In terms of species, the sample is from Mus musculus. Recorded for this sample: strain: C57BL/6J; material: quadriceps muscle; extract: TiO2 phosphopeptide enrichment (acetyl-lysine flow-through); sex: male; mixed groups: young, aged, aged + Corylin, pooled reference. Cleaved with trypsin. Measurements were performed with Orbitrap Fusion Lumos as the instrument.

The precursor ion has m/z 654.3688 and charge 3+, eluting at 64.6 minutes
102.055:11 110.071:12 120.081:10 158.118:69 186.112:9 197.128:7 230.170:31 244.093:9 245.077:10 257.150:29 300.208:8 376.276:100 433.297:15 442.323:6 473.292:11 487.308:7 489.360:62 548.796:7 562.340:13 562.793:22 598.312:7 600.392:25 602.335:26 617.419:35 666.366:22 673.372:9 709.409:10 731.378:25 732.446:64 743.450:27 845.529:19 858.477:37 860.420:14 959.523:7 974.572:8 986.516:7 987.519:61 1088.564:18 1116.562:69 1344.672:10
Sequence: [+229.1629]-IAEK[+72.0211]DEEIDQLK[+229.1629] [leaning]
Neutral mass: 1960.085 Da
Identified fragments:
- imm(E), 102.055
- tag ion, 230.170
- internal DQ, 244.093
- internal DE, 245.077
- y1, 376.276
- y2, 489.360
- y3-NH3, 600.392
- y3, 617.419
- y4, 732.446
- b4, 743.450
- y5, 845.529
- b5, 858.477
- a6, 959.523
- y6, 974.572
- b6, 987.519
- a7, 1088.564
- b7, 1116.562
- b9, 1344.672